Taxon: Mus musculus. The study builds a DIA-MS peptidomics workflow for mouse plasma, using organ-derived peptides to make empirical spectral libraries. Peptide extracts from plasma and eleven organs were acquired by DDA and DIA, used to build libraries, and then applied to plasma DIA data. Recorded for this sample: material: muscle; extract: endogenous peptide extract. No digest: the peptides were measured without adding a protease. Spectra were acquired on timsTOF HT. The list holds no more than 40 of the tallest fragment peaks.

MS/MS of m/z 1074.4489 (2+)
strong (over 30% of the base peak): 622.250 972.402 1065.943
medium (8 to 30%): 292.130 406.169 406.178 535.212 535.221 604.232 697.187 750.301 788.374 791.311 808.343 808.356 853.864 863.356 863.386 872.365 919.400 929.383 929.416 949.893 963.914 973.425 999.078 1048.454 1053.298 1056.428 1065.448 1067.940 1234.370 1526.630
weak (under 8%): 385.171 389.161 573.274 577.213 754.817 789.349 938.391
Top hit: RAGGSGSGSAMEEYSVSENSW
Assignment confidence: 99%
Formula: C87H130N26O36S
Theoretical neutral mass: 2146.8862 Da
Bonds covered: 10 of 20
Protein match: Seminal vesicle secretory protein 5 (Svs5, P30933)
Taxon: Mus musculus
Precursor neutral mass: 2146.883 Da
Residues whose order the peaks leave open: R1-S7, G8-A10, E13-Y14, S15-V16
Peak assignments: 292.130 y2; 406.169 y3; 535.212 y4; 573.274 b7; 604.232 y5-H2O; 622.250 y5; 754.817 b16-H2O^2; 788.374 b10; 791.311 y7-NH3; 808.343 y7; 863.356 b18-NH3^2; 919.400 b11; 972.402 b20^2; 1048.454 b12; 1065.448 prec-H2O^2; 1065.943 prec-NH3^2; 1526.630 b16